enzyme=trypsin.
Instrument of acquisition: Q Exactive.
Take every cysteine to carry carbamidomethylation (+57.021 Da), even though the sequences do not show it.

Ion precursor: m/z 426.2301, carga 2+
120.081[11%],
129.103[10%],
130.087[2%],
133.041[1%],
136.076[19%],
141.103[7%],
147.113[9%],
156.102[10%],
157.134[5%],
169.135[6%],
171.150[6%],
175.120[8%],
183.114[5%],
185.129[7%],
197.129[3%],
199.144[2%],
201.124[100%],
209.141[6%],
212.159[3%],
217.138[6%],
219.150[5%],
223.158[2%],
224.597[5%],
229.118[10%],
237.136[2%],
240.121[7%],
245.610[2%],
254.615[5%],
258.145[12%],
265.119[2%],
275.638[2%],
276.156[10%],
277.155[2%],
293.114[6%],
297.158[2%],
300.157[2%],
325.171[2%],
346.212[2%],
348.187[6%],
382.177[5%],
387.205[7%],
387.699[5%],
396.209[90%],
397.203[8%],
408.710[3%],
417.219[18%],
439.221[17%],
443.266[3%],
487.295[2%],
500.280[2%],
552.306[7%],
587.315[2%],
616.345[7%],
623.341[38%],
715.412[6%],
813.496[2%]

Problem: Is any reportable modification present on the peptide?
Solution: None.

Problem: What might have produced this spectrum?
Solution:
1. DIALYEK (very high)

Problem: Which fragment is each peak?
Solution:
129.10: y1-H2O
130.09: y1-NH3
136.08: Imm-Y
147.11: y1
157.13: internal IA-CO
185.13: internal IA
201.12: a2
229.12: b2
258.15: y2-H2O
265.12: internal YE-CO
276.16: y2
277.16: internal LY
293.11: internal YE
300.16: b3
417.22: prec-H2O^2
439.22: y3
552.31: y4
623.34: y5

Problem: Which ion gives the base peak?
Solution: The peak at m/z 201.124 is a2: the first 2 residues (DI), charge 1+, minus CO.

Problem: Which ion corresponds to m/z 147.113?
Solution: The ion y1 gives the peak at m/z 147.113; it corresponds to the last residue (K), charge 1+.

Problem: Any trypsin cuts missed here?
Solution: There are none.

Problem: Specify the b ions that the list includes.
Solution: b2 and b3.